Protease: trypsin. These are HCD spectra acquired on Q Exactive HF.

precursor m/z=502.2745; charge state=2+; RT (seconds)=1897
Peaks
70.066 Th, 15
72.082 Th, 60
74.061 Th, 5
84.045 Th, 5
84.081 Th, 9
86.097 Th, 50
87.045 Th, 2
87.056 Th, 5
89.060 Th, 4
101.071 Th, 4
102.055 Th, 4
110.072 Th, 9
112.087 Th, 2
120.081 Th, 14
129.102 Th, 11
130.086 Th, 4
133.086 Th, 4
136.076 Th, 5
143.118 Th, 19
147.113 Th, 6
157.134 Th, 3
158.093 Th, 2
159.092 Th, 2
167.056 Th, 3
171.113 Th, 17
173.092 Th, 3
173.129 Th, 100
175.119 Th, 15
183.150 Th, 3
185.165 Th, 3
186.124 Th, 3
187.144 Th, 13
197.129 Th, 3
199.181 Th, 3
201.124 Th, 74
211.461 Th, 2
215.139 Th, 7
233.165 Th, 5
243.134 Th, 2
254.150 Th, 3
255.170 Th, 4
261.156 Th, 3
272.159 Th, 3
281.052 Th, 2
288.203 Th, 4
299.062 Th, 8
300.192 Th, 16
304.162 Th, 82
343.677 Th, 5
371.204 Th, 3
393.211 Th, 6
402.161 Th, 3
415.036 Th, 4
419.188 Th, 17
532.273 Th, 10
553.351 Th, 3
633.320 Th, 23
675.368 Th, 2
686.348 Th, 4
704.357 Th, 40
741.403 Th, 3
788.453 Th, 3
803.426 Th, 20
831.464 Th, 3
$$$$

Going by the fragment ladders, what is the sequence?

Precursor neutral mass is 1002.534 Da (m/z 502.2745, charge state 2+).

From the C-terminus, the y series, with water plus one proton (19.018) as its origin:
y1 175.119: +156.101 = R
y2 304.162: +129.043 = E
y3 419.188: +115.026 = a gap consistent with D
y4 532.273: +113.085 = L/I
y5 633.320: +101.047 = T
y6 704.357: +71.037 = A
y7 803.426: +99.069 = V
Beyond the last y ion, up to the whole peptide (MH+): 200.12 = tentatively L/I + S, or T + V, order unknown

b ions read from the N-terminal end; the starting point is a proton (1.007):
b2 201.124: +200.117 = tentatively L/I + S, or T + V, order unknown
b3 300.192: +99.068 = V

These singly charged ions give only part of the sequence: [gap 200.117]VATL[gap 115.026]ER. L = Leu or Ile.

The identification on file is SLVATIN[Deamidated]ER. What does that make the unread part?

200.117 Da is SL, whose residues add up to 200.116.
115.026 Da is N[Deamidated], whose residues add up to 115.027.
Whole peptide: calculated 1002.535 Da, measured 1002.534.

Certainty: 99%
Peak identities:
175.119	y1
304.162	y2
419.188	y3
532.273	y4
633.320	y5
704.357	y6
803.426	y7
201.124	b2
300.192	b3
158.093	y1-NH3
402.161	y3-NH3
686.348	y6-H2O
343.677	y6-H2O++
393.211	y7-H2O++
173.129	a2
143.118	int VA-CO
171.113	int VA
173.092	int AT
187.144	int TI-CO
197.129	int TI-H2O
215.139	int TI
254.150	int VAT-H2O
272.159	int VAT
72.082	imm V
74.061	imm T
84.045	imm E-H2O
86.097	imm L/I
102.055	imm E
112.087	imm R-NH3